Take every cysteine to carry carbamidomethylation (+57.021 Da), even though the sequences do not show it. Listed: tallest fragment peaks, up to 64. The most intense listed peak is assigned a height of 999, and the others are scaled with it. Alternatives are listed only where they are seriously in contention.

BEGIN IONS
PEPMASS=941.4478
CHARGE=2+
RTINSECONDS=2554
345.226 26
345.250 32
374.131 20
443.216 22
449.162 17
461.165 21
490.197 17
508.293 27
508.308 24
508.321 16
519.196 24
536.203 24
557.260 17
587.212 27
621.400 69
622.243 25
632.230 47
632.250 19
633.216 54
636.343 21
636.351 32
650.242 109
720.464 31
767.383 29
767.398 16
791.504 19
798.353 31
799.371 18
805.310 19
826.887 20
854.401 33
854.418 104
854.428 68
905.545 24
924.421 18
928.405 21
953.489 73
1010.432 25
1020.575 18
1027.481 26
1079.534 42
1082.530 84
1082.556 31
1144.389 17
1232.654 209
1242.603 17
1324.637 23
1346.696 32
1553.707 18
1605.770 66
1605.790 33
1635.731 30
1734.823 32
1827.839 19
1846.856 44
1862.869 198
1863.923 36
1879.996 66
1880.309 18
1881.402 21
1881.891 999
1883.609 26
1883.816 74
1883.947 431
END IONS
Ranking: {"FEGDSNPDDNAVLYVVK": 0.99}
Precursor mass error: +1.0 ppm
Share of listed intensity explained: 48%
Backbone bonds with an ion: 12 of 16
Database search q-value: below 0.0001
Measured neutral mass: 1880.881 Da
Order not shown by the fragments: G3-D4, P7-D8, V15-K17
Annotated peaks:
m/z 345.250: y3
m/z 508.308: y4
m/z 621.400: y5
m/z 720.464: y6
m/z 791.504: y7
m/z 905.545: y8
m/z 1020.575: y9
m/z 1232.654: y11
m/z 1346.696: y12
m/z 1605.770: y15
m/z 1734.823: y16
m/z 449.162: b4
m/z 536.203: b5
m/z 650.242: b6
m/z 632.230: b6-H2O
m/z 633.216: b6-NH3
m/z 622.243: a6
m/z 1881.891: parent
m/z 374.131: internal GDSN
Likely co-fragmented peptide: IDVDNNQEVSMQYGIR, 2+, precursor 940.94. Ions: y3 345.226, b4 443.216, b5 557.260, y5 636.343, y6 767.383, y7 854.418, b8 928.405, y8 953.489, y9 1082.530, y11 1324.637, y13 1553.707

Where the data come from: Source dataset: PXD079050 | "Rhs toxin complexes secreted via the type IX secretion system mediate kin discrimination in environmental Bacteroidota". Species of origin: Chryseobacterium nematophagum. Experimental condition: material: culture supernatant (secreted proteins); time: overnight culture; extract: TCA precipitation. Digestion protease: trypsin. Source instrument: timsTOF HT.